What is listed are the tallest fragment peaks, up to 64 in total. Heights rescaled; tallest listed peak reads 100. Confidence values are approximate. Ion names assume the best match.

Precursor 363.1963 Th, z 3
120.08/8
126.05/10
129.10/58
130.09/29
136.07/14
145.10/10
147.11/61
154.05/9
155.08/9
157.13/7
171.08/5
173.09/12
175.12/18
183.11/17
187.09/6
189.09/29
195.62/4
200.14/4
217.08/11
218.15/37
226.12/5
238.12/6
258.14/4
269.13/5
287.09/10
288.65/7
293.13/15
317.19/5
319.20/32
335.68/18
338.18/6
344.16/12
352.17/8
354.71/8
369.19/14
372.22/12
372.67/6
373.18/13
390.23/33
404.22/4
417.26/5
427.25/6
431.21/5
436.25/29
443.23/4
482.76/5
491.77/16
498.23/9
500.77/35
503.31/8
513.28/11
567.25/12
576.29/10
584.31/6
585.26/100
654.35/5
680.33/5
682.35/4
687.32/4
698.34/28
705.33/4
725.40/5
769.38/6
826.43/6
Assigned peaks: 585.26 [b5], 147.11 [y1], 129.10 [y1-H2O], 218.15 [y2], 500.77 [y9++], 390.23 [y4], 319.20 [y3], 189.09 [a2], 436.25 [y8++], 130.09 [y1-NH3], 698.34 [b6], 491.77 [y9-H2O++], 293.13 [b5++], 369.19 [int RPD], 373.18 [b3], 173.09 [int AT], 567.25 [b5-H2O], 372.22 [y4-H2O], 217.08 [b2], 145.10 [int AT-CO], 498.23 [int ERPD], 155.08 [int AT-H2O], 503.31 [y5], 427.25 [y8-H2O++], 769.38 [b7], 187.09 [b3++], 680.33 [b6-H2O], 195.62 [y4++], 200.14 [y2-H2O]
Candidates, best first:
1) SERPDLATAK (99%)
Explained intensity: 71% | Bond coverage: 8 of 9 | Protein: Probable electron transfer flavoprotein subunit alpha, mitochondrial (F27D4.1, Q93615) | Protein positions: 208-217 | Taxon: Caenorhabditis elegans | Observed mass: 1086.567 Da

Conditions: Taxon: Caenorhabditis elegans. Conditions of this sample: material: embryos; treatment: heat stress (26 °C); extract: GFP-Trap immunoprecipitation. Proteins were subjected to digestion with trypsin. These are HCD spectra acquired on Orbitrap Exploris 480.